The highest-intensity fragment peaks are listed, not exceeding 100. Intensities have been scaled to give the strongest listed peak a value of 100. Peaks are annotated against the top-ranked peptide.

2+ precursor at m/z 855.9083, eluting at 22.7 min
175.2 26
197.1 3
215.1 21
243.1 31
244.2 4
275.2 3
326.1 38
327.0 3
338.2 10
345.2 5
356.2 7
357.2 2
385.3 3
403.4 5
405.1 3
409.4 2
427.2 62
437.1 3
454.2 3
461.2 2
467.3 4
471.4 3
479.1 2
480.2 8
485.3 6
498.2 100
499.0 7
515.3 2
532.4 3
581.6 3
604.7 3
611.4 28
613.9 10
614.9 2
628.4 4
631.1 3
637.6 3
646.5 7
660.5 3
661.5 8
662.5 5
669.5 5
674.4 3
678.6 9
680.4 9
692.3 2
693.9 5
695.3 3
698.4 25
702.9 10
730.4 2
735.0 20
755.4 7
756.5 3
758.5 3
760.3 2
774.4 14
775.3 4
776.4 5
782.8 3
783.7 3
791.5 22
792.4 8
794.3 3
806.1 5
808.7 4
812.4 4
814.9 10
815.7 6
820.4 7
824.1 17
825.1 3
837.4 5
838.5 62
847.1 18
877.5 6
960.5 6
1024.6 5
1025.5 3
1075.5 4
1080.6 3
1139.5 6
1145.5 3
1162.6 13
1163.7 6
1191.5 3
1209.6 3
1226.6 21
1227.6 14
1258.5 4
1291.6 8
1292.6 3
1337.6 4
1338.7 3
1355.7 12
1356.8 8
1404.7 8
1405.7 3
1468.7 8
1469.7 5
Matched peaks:
- y2 +KK, 275.2
- y3 +K, 403.4
- y4 +E, 532.4
- y5 +E, 661.5
- y6 +D, 776.4
- y7 +T, 877.5
- y8 +M[+15.9949], 1024.6
- y9 +D, 1139.5
- y10 +S, 1226.6
- y10 2+, 613.9
- y11 +E, 1355.7
- y11 2+, 678.6
- y12 +L, 1468.7
- y12 2+, 735.0
- y13 2+ +I, 791.5
- b2 +EI, 243.1
- b3 +L, 356.2
- b4 +E, 485.3
- y3-H2O, 385.3
- y4-NH3, 515.3
- y6-H2O, 758.5
- y10-NH3, 1209.6
- y11-H2O, 1337.6
- b3-H2O, 338.2
- b4-H2O, 467.3
- a2, 215.1
- parent-H2O 2+, 847.1
- b3 13C, 357.2
- y8 13C, 1025.5
- y10 13C, 1227.6
- y11 13C, 1356.8
- y12 13C, 1469.7
Ranked matches:
* EILESDM[+15.9949]TDEEKKK	0.99
Elemental formula: C70H119N17O30S; Theoretical neutral mass: 1709.8029 Da; Explained intensity: 31%; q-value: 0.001

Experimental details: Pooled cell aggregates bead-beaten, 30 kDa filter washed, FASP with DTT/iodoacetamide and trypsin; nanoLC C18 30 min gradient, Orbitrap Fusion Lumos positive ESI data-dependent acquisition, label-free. Sample details: organism: enrichment culture (Acetobacterium wieringae and Comamonas sp.); material: cells; medium: H2/bicarbonate minimal medium; treatment: no isoprene; time: 10 days. The proteins were cleaved with trypsin. Acquisition details: instrument Orbitrap Fusion Lumos, fragmentation HCD. Expect fragment mass errors of up to 0.5 m/z.